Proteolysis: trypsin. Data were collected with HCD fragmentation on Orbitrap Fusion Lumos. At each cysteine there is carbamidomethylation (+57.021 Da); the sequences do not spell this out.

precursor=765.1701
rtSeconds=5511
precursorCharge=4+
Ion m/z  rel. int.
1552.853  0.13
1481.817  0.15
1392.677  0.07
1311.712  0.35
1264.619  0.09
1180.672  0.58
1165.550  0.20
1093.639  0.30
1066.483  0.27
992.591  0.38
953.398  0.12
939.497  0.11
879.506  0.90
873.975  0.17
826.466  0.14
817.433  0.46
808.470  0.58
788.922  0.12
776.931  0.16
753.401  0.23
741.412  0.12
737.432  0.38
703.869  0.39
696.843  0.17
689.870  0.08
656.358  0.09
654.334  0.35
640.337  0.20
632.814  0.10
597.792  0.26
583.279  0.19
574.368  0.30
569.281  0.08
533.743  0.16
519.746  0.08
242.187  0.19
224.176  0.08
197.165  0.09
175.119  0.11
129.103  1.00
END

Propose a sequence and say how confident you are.
  KLPETGTHDSAGLVVAGLMSTLAAYGLTKR (confident)

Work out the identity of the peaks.
y1 at 175.12, b2-H2O at 224.18, b2 at 242.19, b11^2 at 569.28, y5 at 574.37, b12^2 at 597.79, b13^2 at 654.33, y12^2 at 656.36, b14^2 at 703.87, y6 at 737.43, y14^2 at 741.41, b15^2 at 753.40, y15^2 at 776.93, b16^2 at 788.92, y7 at 808.47, b17^2 at 817.43, y16^2 at 826.47, b18^2 at 873.98, y8 at 879.51, b19^2 at 939.50, y9 at 992.59, y10 at 1093.64, y11 at 1180.67, y12 at 1311.71, y14 at 1481.82, y15 at 1552.85